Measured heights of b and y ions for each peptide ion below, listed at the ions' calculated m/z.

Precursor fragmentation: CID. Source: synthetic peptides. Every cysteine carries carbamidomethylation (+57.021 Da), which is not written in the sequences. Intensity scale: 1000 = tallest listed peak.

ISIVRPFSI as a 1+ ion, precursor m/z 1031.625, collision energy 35
314.207 = 10 "b(3)"
413.276 = 20 "b(4)"
463.255 = 60 "y(4)"
569.377 = 290 "b(5)"
619.356 = 20 "y(5)"
718.425 = 20 "y(6)"
813.498 = 30 "b(7)"
831.509 = 40 "y(7)"
900.530 = 110 "b(8)"
918.541 = 1000 "y(8)"

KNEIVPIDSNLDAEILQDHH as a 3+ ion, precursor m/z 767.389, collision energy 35
243.145 = 20 "b(2)"
293.136 = 40 "y(2)"
372.188 = 30 "b(3)"
381.698 = 20 "y(6) 2+"
408.163 = 50 "y(3)"
446.220 = 10 "y(7) 2+"
481.738 = 80 "y(8) 2+"
485.272 = 60 "b(4)"
536.221 = 130 "y(4)"
539.252 = 50 "y(9) 2+"
555.793 = 60 "b(10) 2+"
584.340 = 560 "b(5)"
595.794 = 30 "y(10) 2+"
612.335 = 70 "b(11) 2+"
649.305 = 370 "y(5)"
652.815 = 40 "y(11) 2+"
681.393 = 10 "b(6)"
696.331 = 130 "y(12) 2+"
705.367 = 30 "b(13) 2+"
753.845 = 40 "y(13) 2+"
794.477 = 60 "b(7)"
810.387 = 20 "y(14) 2+"
826.430 = 110 "b(15) 2+"
858.913 = 1000 "y(15) 2+"
882.973 = 20 "b(16) 2+"
891.432 = 160 "y(7)"
908.447 = 230 "y(16) 2+"
909.504 = 120 "b(8)"
962.469 = 140 "y(8)"
964.989 = 90 "y(17) 2+"
996.536 = 20 "b(9)"
1004.515 = 20 "b(18) 2+"
1029.510 = 80 "y(18) 2+"
1073.045 = 80 "b(19) 2+"
1077.496 = 290 "y(9)"
1086.532 = 400 "y(19) 2+"
1110.579 = 80 "b(10)"
1190.580 = 40 "y(10)"
1223.663 = 20 "b(11)"
1338.690 = 30 "b(12)"
1391.655 = 20 "y(12)"
1538.770 = 20 "b(14)"
1716.819 = 20 "y(15)"

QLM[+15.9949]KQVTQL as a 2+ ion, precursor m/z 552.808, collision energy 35
242.150 = 389 "b(2)"
260.160 = 278 "y(2)"
361.208 = 722 "y(3)"
372.707 = 333 "b(6) 2+"
389.185 = 111 "b(3)"
423.231 = 167 "b(7) 2+"
460.277 = 167 "y(4)"
487.260 = 1000 "b(8) 2+"
588.335 = 56 "y(5)"
716.430 = 222 "y(6)"
744.407 = 500 "b(6)"
845.455 = 444 "b(7)"
863.466 = 222 "y(7)"

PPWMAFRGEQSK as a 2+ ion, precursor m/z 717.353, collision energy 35
234.145 = 20 "y(2)"
362.203 = 20 "y(3)"
381.192 = 50 "b(3)"
512.233 = 50 "b(4)"
527.261 = 30 "y(9) 2+"
536.755 = 20 "b(9) 2+"
548.267 = 50 "y(5)"
583.270 = 40 "b(5)"
600.785 = 60 "b(10) 2+"
620.301 = 300 "y(10) 2+"
644.301 = 140 "b(11) 2+"
668.827 = 1000 "y(11) 2+"
704.369 = 40 "y(6)"
730.338 = 20 "b(6)"
851.437 = 90 "y(7)"
886.439 = 50 "b(7)"
922.474 = 160 "y(8)"
943.461 = 10 "b(8)"
1053.515 = 150 "y(9)"
1072.503 = 80 "b(9)"
1200.562 = 50 "b(10)"
1239.594 = 90 "y(10)"
1287.594 = 20 "b(11)"
1336.647 = 50 "y(11)"

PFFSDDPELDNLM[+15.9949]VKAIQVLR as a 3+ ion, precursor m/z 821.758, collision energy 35
245.128 = 40 "b(2)"
392.197 = 50 "b(3)"
479.229 = 20 "b(4)"
515.330 = 20 "y(4)"
537.329 = 10 "y(9) 2+"
594.256 = 110 "b(5)"
628.414 = 30 "y(5)"
650.892 = 130 "y(11) 2+"
699.451 = 70 "y(6)"
708.406 = 30 "y(12) 2+"
709.283 = 270 "b(6)"
764.948 = 80 "y(13) 2+"
827.546 = 30 "y(7)"
877.995 = 990 "y(15) 2+"
926.615 = 50 "y(8)"
935.378 = 380 "b(8)"
993.022 = 180 "y(17) 2+"
1036.538 = 450 "y(18) 2+"
1039.001 = 20 "b(18) 2+"
1048.462 = 20 "b(9)"
1073.650 = 10 "y(9)"
1110.073 = 1000 "y(19) 2+"
1163.489 = 30 "b(10)"
1183.607 = 110 "y(20) 2+"
1300.777 = 20 "y(11)"

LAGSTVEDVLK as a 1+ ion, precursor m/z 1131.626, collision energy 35
359.265 = 111 "y(3)"
474.292 = 433 "y(4)"
529.298 = 111 "b(6)"
603.335 = 422 "y(5)"
658.341 = 278 "b(7)"
702.403 = 200 "y(6)"
773.368 = 622 "b(8)"
803.451 = 178 "y(7)"
872.436 = 911 "b(9)"
890.483 = 167 "y(8)"
947.504 = 1000 "y(9)"
985.520 = 433 "b(10)"
1018.542 = 133 "y(10)"

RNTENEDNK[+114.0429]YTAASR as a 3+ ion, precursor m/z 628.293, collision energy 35
262.151 = 70 "y(2)"
271.151 = 30 "b(2)"
333.188 = 100 "y(3)"
334.672 = 20 "y(6) 2+"
372.199 = 30 "b(3)"
404.225 = 290 "y(4)"
455.741 = 170 "y(7) 2+"
487.202 = 30 "b(8) 2+"
501.242 = 150 "b(4)"
505.273 = 750 "y(5)"
512.762 = 210 "y(8) 2+"
570.276 = 60 "y(9) 2+"
608.271 = 490 "b(9) 2+"
615.284 = 130 "b(5)"
634.797 = 20 "y(10) 2+"
668.336 = 1000 "y(6)"
689.803 = 100 "b(10) 2+"
691.818 = 50 "y(11) 2+"
740.327 = 30 "b(11) 2+"
744.327 = 240 "b(6)"
775.845 = 40 "b(12) 2+"
811.364 = 50 "b(13) 2+"
854.880 = 20 "b(14) 2+"
859.354 = 290 "b(7)"
863.885 = 10 "y(14) 2+"
910.474 = 40 "y(7)"
973.397 = 180 "b(8)"
1024.517 = 30 "y(8)"